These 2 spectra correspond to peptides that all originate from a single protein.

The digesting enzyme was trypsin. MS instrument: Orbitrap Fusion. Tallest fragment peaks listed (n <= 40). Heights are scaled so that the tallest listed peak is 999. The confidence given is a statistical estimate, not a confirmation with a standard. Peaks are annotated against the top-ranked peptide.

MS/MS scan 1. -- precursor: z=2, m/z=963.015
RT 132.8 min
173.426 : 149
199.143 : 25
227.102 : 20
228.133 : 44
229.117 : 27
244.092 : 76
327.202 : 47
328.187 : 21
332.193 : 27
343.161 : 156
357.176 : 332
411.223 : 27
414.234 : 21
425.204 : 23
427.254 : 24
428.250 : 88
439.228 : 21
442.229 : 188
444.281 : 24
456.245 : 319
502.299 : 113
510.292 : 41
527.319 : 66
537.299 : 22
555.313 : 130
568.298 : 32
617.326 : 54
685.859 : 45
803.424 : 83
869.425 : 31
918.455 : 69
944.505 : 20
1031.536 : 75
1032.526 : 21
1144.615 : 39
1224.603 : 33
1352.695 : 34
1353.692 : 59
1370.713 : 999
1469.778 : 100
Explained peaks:
| m/z | ion |
|---|---|
| 332.193 | y3 |
| 502.299 | y5 |
| 617.326 | y6 |
| 803.424 | y8 |
| 918.455 | y9 |
| 1031.536 | y10 |
| 1144.615 | y11 |
| 1370.713 | y13 |
| 685.859 | y13 2+ |
| 1469.778 | y14 |
| 229.117 | b2 |
| 357.176 | b3 |
| 456.245 | b4 |
| 555.313 | b5 |
| 428.250 | y4-NH3 |
| 1352.695 | y13-H2O |
| 1353.692 | y13-NH3 |
| 537.299 | b5-H2O |
| 527.319 | a5 |
| 199.143 | int(VV) |
| 227.102 | int(PE) |
| 228.133 | int(QV) |
| 244.092 | int(DQ) |
| 327.202 | int(QVV) |
| 343.161 | int(DQV) |
| 442.229 | int(DQVV) |
| 568.298 | int(PEIID) |
Best candidate: IDQVVPEIIDSVDGLNAK, 99%

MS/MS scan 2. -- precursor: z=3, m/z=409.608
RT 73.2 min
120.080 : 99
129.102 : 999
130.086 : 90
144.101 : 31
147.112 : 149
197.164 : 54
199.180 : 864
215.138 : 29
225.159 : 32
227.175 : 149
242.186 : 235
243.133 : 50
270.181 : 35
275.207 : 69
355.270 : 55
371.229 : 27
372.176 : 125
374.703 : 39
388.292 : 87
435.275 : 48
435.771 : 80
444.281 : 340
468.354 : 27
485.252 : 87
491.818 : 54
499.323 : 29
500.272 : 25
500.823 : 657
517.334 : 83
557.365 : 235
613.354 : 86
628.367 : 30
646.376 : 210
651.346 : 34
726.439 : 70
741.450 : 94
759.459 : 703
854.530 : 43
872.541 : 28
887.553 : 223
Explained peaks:
| m/z | ion |
|---|---|
| 147.112 | y1 |
| 275.207 | y2 |
| 388.292 | y3 |
| 517.334 | y4 |
| 646.376 | y5 |
| 759.459 | y6 |
| 887.553 | y7 |
| 444.281 | y7 2+ |
| 500.823 | y8 2+ |
| 557.365 | y9 2+ |
| 227.175 | b2 |
| 468.354 | b4 |
| 129.102 | y1-H2O |
| 130.086 | y1-NH3 |
| 499.323 | y4-H2O |
| 628.367 | y5-H2O |
| 741.450 | y6-H2O |
| 371.229 | y6-H2O 2+ |
| 435.275 | y7-H2O 2+ |
| 435.771 | y7-NH3 2+ |
| 491.818 | y8-H2O 2+ |
| 199.180 | a2 |
| 215.138 | int(IE-CO) |
| 242.186 | int(LK) |
| 243.133 | int(IE) |
| 355.270 | int(ILK) |
| 372.176 | int(IEE) |
| 500.272 | int(KIEE) |
Best candidate: LILKIEELKK, 99%

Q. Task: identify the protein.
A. Aldehyde-alcohol dehydrogenase (adhE, A0A3E2V859, Enterocloster citroniae).

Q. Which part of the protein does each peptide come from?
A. IDQVVPEIIDSVDGLNAK (5-22), LILKIEELKK (803-812).

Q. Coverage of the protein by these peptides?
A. 3% of the sequence (28 out of 870 residues).